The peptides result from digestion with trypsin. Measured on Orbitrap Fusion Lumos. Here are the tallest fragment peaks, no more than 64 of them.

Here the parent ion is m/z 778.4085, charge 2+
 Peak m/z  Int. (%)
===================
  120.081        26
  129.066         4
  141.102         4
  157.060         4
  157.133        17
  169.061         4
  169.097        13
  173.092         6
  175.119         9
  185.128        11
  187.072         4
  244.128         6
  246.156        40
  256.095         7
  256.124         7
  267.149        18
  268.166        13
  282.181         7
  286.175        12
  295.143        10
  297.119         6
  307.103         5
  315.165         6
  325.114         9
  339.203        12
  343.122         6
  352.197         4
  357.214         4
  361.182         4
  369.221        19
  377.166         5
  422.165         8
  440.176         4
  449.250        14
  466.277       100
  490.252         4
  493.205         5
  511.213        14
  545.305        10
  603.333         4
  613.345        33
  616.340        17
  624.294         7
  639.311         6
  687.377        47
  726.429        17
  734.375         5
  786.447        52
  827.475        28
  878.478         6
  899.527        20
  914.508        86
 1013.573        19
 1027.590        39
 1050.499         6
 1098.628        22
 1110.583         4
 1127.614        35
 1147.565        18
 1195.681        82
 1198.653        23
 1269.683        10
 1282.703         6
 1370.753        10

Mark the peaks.
  175.12 y1 +R
  369.22 y3 +PP
  466.28 y4 +P
  613.35 y5 +F
  726.43 y6 +L
  827.48 y7 +T
  914.51 y8 +S
  1027.59 y9 +L
  1098.63 y10 +A
  1195.68 y11 +P
  1282.70 y12 +S
  187.07 b2 +EG
  352.20 y3-NH3
  449.25 y4-NH3
  169.06 b2-H2O
  256.10 b3-H2O
  343.12 b4-H2O
  440.18 b5-H2O
  511.21 b6-H2O
  624.29 b7-H2O
  141.10 int PA-CO
  157.13 int AL-CO
  169.10 int PA
  185.13 int AL
  282.18 int PAL
  120.08 Imm-F

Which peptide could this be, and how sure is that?
1. EGSSPALSTLFPPPR [confident]

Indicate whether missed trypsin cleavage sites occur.
Zero.

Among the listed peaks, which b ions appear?
b2.